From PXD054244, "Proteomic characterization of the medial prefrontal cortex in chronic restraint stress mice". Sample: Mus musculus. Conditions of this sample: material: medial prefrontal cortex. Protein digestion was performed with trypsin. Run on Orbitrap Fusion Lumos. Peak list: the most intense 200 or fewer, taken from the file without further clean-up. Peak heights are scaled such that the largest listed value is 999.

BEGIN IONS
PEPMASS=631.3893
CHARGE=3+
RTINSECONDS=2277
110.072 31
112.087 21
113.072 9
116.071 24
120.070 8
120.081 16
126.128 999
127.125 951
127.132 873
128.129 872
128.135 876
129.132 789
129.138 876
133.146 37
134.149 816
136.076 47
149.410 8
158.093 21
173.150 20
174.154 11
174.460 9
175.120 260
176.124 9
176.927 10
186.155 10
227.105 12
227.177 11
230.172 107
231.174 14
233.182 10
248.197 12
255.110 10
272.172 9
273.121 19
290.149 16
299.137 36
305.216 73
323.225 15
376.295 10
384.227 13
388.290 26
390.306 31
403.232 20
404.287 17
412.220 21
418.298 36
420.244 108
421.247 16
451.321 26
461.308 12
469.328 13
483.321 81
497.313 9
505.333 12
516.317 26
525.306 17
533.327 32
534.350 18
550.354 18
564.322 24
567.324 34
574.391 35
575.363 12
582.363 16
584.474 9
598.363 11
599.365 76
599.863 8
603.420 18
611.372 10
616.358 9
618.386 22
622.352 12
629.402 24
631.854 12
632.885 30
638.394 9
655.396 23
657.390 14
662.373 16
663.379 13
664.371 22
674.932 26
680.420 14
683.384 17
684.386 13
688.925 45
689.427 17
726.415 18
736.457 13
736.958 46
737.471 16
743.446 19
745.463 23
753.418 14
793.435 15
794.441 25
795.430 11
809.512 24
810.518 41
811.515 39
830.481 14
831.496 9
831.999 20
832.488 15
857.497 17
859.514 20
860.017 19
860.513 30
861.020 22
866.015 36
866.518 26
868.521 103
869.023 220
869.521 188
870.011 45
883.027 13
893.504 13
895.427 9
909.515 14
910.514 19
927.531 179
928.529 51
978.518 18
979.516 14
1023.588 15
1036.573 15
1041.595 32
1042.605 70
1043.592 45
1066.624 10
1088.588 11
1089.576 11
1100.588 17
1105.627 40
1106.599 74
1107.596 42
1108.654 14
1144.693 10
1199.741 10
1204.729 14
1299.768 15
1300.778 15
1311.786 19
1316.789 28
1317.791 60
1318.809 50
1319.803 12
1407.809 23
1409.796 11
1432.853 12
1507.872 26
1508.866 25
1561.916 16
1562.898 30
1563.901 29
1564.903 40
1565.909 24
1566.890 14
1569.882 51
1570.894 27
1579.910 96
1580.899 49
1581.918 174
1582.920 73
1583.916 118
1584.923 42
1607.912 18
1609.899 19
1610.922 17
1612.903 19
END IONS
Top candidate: [TMTpro]-DIK[TMTpro]PSNILLDR
Confidence in the match: confident
Modified residues: a TMTpro tag on the N-terminus and a TMTpro tag on K3
Molecular formula: C72[13C]14H148N18[15N]4O24
Theoretical neutral mass: 1891.1388 Da
Intensity explained: 70%
Backbone bonds with an ion: 10 of 10
Measured neutral mass: 1891.146 Da
Order not fixed by the main ion series: none
Fragment annotation: 175.120 (y1), 290.149 (y2), 403.232 (y3), 516.317 (y4), 629.402 (y5), 743.446 (y6), 830.481 (y7), 927.531 (y8), 680.420 (y9++), 736.958 (y10++), 420.244 (b1), 533.327 (b2), 483.321 (b3++), 575.363 (b5++), 688.925 (b7++), 745.463 (b8++), 859.514 (b10++), 158.093 (y1-NH3), 273.121 (y2-NH3), 726.415 (y6-NH3), 909.515 (y8-H2O), 910.514 (y8-NH3), 736.457 (b8-H2O++), 505.333 (a2), 299.137 (int(PSN)), 412.220 (int(PSNI)), 525.306 (int(PSNIL)), 638.394 (int(PSNILL)), 112.087 (immonium R-NH3), 305.216 (tag ion), 126.128 (reporter ion), 127.125 (reporter ion), 127.132 (reporter ion), 128.129 (reporter ion), 128.135 (reporter ion), 129.132 (reporter ion), 129.138 (reporter ion), 133.146 (reporter ion), 134.149 (reporter ion), 176.124 (y1 13C), 421.247 (b1 13C), 689.427 (b7++ 13C), 860.017 (b10++ 13C), 860.513 (b10++ 13C2), 861.020 (b10++ 13C3), 928.529 (y8 13C)